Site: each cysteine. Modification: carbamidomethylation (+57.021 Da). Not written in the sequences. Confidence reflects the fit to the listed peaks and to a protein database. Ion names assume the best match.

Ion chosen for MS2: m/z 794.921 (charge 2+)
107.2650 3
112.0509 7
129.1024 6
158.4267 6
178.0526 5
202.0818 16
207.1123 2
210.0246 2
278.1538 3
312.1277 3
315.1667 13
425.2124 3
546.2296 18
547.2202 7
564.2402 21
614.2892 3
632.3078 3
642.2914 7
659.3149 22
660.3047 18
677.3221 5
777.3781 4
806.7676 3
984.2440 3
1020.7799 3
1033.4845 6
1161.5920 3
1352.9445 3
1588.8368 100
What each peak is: 278.1538 (y2 +MK) | 1033.4845 (y8) | 1161.5920 (y9 +K) | 202.0818 (b2 +SN) | 315.1667 (b3 +I) | 129.1024 (y1-H2O) | 1588.8368 (parent)
Top hit: SNIIKQLEQEQMK - 0.90
Formula: C67H117N19O23S | Share of listed intensity explained: 50% | Backbone bonds with an ion: 5 of 12 | Source protein: Large ribosomal subunit protein bL19 (rplS, P0A7K8) | Position in protein: 2-14 | Protein's organism: Escherichia coli

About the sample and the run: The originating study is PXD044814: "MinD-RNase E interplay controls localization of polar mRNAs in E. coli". This one is from Escherichia coli. Sample conditions: strain: chi1488 (minicell-producing); material: minicells (cell poles); extract: anti-GFP pull-down of MS2-GFP-bound RNA, on-bead tryptic digest. The proteins had been digested by trypsin. The instrument was Q Exactive Plus. Charge deconvolution was applied to those fragments whose charge was readable.